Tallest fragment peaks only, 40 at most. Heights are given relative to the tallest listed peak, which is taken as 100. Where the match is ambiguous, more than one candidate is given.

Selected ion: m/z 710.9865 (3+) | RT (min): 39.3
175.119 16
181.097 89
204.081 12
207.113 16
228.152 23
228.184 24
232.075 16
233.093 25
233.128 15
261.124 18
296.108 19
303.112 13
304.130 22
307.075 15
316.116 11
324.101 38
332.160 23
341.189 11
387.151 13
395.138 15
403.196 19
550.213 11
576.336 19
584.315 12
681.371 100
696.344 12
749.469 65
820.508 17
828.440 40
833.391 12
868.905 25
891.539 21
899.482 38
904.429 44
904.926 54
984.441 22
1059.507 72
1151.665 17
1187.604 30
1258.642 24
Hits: {"YC[Carbamidomethyl]AAT[Formyl]DYAKC[Carbamidomethyl]AFPFVYR": "85%", "other": "15%"}
Modifications: carbamidomethylation on C2, formylation on T5 and carbamidomethylation on C10
Formula: C98H135N23O27S2
Calculated monoisotopic mass: 2129.9339 Da
Explained intensity: 58%
Cleavages seen: 12 of 16
Stretches of unproven order: T5-Y7, F14-Y16
Labelled peaks:
175.119 16 y1
181.097 89 ?
204.081 12 internal C[Carbamidomethyl]A-CO
207.113 16 ?
228.152 23 ?
228.184 24 ?
232.075 16 internal C[Carbamidomethyl]A
233.093 25 ?
233.128 15 ?
261.124 18 ?
296.108 19 a2
303.112 13 internal C[Carbamidomethyl]AA
304.130 22 ?
307.075 15 ?
316.116 11 internal AT[Formyl]D
324.101 38 b2
332.160 23 ?
341.189 11 y5++
387.151 13 internal AAT[Formyl]D
395.138 15 b3
403.196 19 ?
550.213 11 ?
576.336 19 ?
584.315 12 y4
681.371 100 y5
696.344 12 ?
749.469 65 ?
820.508 17 ?
828.440 40 y6
833.391 12 y13++
868.905 25 y14++
891.539 21 ?
899.482 38 y7
904.429 44 y15++
904.926 54 y15++ isotope
984.441 22 y16++
1059.507 72 y8
1151.665 17 ?
1187.604 30 y9
1258.642 24 y10

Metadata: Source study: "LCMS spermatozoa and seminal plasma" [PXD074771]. The specimen is from Equus caballus. Sample conditions: material: seminal plasma. The protein sample was treated with trypsin for digestion. Measured on Q Exactive HF (HCD).